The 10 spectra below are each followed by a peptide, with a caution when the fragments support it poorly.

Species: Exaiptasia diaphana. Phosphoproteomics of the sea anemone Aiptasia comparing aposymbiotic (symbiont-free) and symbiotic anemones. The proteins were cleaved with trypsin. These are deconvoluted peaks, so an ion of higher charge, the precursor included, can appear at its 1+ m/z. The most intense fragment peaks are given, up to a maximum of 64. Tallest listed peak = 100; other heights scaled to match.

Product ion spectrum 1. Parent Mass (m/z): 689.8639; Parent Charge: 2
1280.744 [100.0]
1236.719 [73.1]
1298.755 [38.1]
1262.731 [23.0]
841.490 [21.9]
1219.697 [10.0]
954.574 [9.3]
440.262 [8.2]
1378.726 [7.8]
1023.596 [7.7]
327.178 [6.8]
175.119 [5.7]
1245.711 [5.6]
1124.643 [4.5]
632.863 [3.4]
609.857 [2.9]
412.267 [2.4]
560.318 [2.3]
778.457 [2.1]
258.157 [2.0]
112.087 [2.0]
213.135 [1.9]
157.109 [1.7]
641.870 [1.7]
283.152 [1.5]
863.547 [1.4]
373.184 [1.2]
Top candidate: RTS(ph)LPALGIQSR - firm
Mods: phosphorylation on S3 | Molecular formula: C55H100N19O20P | Precursor error: +0.2 ppm
Fragment annotation:
  841.490 y8
  954.574 y9
  440.262 b4-98
  1378.726 p
  1023.596 y10-98
  327.178 b3-98
  175.119 y1
  1124.643 y11-98
  560.318 y5
  778.457 b8-98
  258.157 b2
  112.087 imm. R-17
  157.109 y1-18
  373.184 y3-17

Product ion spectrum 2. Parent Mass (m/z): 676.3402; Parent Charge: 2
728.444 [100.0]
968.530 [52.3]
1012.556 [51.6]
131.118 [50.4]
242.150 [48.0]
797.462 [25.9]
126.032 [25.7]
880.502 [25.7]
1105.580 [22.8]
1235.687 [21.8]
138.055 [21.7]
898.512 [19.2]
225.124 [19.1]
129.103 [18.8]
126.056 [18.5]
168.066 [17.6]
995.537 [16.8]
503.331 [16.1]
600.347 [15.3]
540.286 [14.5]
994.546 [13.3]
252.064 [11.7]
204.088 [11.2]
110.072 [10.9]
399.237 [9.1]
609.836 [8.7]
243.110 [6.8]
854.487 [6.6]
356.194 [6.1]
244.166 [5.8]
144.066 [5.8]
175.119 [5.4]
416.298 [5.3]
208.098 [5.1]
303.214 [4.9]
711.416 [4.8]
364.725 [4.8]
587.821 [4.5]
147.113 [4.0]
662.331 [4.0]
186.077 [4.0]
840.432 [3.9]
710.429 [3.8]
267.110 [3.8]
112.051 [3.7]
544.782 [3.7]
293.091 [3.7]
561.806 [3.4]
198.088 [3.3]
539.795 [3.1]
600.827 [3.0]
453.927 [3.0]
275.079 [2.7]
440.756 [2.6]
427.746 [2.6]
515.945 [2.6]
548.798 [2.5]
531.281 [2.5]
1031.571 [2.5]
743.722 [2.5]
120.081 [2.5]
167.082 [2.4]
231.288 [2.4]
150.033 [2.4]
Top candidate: LQNTS(ph)PQSLRK - firm
Mods: phosphorylation on S5 | Molecular formula: C53H95N18O21P | Precursor error: +0.1 ppm
Fragment annotation:
  728.444 y6
  1012.556 y9-98
  242.150 b2
  797.462 y7-98
  898.512 y8-98
  225.124 b2-17
  129.103 y1-18
  503.331 y4
  399.237 y7-98(2+)
  356.194 b3
  416.298 y3
  303.214 y2
  711.416 y6-17
  364.725 y6(2+)
  147.113 y1
  710.429 y6-18

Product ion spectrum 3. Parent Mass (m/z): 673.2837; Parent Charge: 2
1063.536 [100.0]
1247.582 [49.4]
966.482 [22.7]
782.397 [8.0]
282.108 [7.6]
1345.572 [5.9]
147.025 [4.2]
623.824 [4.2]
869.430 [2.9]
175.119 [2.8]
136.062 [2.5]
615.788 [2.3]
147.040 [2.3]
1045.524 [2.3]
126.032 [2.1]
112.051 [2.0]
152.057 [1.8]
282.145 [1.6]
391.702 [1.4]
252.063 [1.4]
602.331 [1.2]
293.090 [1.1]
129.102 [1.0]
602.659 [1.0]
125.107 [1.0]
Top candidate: S(ph)DPPSPHIMER - firm
Mods: phosphorylation on S1 | Molecular formula: C53H85N16O21PS | Precursor error: -0.4 ppm
Fragment annotation:
  1063.536 y9
  966.482 y8
  782.397 y6
  282.108 b3-98
  869.430 y7
  175.119 y1
  1045.524 y9-18
  282.145 PPS internal
  391.702 y6(2+)

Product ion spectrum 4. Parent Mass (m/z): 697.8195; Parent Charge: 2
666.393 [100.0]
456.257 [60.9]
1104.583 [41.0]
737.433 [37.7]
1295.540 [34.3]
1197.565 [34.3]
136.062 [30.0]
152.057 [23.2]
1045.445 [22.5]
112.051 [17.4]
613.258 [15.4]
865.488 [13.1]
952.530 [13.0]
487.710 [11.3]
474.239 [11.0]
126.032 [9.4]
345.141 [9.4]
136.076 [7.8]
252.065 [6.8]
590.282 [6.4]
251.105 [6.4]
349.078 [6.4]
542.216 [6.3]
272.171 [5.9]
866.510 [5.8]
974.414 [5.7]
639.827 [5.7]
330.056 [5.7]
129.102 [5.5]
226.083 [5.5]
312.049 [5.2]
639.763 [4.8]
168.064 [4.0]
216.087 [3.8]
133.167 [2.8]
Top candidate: S(ph)SSTSQAPIPSPR - speculative; SSS(ph)TSQAPIPSPR - speculative; SS(ph)STSQAPIPSPR - speculative; SSST(ph)SQAPIPSPR - speculative
Fragment annotation for the first candidate:
  666.393 y6
  456.257 y4
  737.433 y7
  865.488 y8
  952.530 y9
  345.141 b4-98
  272.171 y2

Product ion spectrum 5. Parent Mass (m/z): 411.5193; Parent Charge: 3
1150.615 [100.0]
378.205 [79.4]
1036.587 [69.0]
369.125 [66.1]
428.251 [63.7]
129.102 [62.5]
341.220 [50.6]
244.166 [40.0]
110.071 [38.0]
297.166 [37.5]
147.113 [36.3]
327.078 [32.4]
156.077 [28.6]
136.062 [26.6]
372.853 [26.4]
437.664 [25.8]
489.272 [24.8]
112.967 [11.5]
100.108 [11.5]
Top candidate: KRSS(ph)S(ph)VSPPK - speculative; KRS(ph)S(ph)SVSPPK - speculative; KRS(ph)SS(ph)VSPPK - speculative
Fragment annotation for the first candidate:
  428.251 y4
  129.102 y1-18
  341.220 y3
  244.166 y2
  147.113 y1
  437.664 b7-18(2+)

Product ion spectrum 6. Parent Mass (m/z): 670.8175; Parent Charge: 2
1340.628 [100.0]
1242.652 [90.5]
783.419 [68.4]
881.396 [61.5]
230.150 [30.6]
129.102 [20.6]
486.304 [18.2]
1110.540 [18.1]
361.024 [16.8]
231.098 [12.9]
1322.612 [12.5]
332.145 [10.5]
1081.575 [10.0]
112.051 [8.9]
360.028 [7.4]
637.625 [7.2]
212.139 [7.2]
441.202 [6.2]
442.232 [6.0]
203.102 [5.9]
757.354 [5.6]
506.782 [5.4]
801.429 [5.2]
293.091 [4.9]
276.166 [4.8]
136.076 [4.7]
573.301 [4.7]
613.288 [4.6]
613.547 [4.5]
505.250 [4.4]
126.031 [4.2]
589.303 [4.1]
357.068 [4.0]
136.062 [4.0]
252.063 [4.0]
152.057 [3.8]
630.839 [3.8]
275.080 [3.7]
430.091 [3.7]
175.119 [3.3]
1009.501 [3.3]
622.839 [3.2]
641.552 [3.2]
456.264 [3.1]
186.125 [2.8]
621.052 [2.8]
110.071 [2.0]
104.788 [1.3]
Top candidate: TETKPMS(ph)PITR - firm
Mods: phosphorylation on S7 | Molecular formula: C53H94N15O21PS | Precursor error: -0.2 ppm
Fragment annotation:
  1340.628 p
  783.419 y7-98
  881.396 y7
  486.304 y4
  1110.540 y9
  231.098 b2
  332.145 b3
  441.202 y7(2+)
  442.232 b4-18
  203.102 a2
  757.354 b7-98
  506.782 y9-98(2+)
  276.166 y2
  505.250 y8(2+)
  175.119 y1
  1009.501 y8
  456.264 y8-98(2+)

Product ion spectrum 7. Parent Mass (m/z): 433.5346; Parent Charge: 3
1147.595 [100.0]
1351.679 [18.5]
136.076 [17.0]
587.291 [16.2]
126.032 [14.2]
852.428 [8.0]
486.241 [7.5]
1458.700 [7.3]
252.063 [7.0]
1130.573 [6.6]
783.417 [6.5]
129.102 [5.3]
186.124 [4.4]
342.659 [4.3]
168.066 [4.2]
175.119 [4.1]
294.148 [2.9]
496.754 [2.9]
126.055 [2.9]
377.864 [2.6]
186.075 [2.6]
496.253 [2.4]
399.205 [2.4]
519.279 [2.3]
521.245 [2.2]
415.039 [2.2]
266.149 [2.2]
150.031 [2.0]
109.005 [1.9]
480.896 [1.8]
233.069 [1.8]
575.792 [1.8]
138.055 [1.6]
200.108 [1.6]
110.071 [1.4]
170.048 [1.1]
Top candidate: YGKS(ph)PVTSHSR - firm
Mods: phosphorylation on S4 | Molecular formula: C52H84N17O20P | Precursor error: +0.3 ppm
Fragment annotation:
  136.076 imm. Y
  587.291 y5
  852.428 y8-98
  486.241 y4
  783.417 y7
  175.119 y1
  294.148 y5(2+)
  399.205 y3
  519.279 y10-98(2+)
  200.108 y3(2+)
  110.071 imm. H

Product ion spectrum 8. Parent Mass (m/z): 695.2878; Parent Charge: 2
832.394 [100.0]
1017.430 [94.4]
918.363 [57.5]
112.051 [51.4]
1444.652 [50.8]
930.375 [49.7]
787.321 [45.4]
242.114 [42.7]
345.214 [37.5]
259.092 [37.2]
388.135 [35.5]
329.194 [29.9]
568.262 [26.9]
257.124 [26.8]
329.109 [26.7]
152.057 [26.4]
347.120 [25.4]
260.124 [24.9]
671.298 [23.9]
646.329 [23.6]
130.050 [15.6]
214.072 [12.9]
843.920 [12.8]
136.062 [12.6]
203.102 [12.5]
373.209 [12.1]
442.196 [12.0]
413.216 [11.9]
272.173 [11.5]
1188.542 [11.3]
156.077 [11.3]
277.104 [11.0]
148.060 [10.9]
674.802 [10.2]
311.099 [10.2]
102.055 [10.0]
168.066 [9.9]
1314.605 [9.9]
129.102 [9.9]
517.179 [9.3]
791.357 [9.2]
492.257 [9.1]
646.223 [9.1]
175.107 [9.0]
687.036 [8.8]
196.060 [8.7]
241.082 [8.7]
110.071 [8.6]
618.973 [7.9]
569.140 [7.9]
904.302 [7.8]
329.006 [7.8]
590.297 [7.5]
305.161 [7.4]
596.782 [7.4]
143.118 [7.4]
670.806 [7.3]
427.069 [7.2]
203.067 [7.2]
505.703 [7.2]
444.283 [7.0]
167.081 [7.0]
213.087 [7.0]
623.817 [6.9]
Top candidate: DSGSIGEAT(ph)YPGR - firm
Mods: phosphorylation on T9 | Molecular formula: C54H85N16O25P | Precursor error: +0.1 ppm
Fragment annotation:
  832.394 y8-98
  930.375 y8
  329.194 y3
  329.109 b4-18
  347.120 b4
  646.329 y6-98
  442.196 b5-18
  102.055 imm. E
  492.257 y4
  203.067 b2

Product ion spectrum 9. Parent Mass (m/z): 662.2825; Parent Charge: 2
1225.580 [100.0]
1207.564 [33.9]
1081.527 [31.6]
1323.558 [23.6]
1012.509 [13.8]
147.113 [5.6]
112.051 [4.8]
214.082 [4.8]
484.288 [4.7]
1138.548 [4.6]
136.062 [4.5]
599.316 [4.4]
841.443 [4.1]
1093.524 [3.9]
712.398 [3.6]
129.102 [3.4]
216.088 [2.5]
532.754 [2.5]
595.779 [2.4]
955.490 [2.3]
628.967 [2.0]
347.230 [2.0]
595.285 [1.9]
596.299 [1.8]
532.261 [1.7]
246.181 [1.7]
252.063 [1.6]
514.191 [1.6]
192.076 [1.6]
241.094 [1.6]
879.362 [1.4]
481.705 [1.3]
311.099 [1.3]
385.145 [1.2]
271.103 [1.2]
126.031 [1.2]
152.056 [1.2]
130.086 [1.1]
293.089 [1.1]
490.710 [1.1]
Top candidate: SGS(ph)GNELDHTVK - fair; S(ph)GSGNELDHTVK - speculative
Fragment annotation for the first candidate:
  1081.527 y10-98
  1323.558 p
  1012.509 y9
  147.113 y1
  214.082 b3-98
  484.288 y4
  1138.548 y11-98
  599.316 y5
  841.443 y7
  712.398 y6
  129.102 y1-18
  955.490 y8
  347.230 y3
  246.181 y2
  514.191 b6-98
  879.362 b9-98
  385.145 b5-98
  271.103 b4-98
  130.086 y1-17
  490.710 b10-98(2+)

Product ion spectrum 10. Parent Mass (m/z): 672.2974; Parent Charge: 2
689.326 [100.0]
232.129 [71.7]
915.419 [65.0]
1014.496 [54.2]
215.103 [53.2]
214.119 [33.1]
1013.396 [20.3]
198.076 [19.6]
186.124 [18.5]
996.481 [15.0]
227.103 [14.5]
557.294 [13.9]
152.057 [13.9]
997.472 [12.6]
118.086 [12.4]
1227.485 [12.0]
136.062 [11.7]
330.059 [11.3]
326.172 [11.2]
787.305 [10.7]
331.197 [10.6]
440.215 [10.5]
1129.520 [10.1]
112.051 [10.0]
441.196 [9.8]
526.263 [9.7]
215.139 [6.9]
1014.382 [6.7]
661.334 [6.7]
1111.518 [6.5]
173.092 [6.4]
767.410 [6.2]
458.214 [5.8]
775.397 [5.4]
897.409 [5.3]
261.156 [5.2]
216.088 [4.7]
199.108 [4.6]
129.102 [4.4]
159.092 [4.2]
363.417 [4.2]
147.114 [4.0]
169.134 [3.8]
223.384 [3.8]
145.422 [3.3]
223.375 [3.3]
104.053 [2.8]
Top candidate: LTGQGS(ph)YPEVNV - firm
Mods: phosphorylation on S6 | Molecular formula: C55H87N14O23P | Precursor error: -0.3 ppm
Fragment annotation:
  689.326 b7-98
  232.129 y2
  915.419 b9-98
  1014.496 b10-98
  215.103 y2-17
  214.119 y2-18
  1013.396 b9
  227.103 PE internal
  557.294 y5
  118.086 y1
  326.172 PEV internal
  787.305 b7
  331.197 y3
  440.215 b5-17
  526.263 b6-98
  215.139 b2
  199.108 PE-28 internal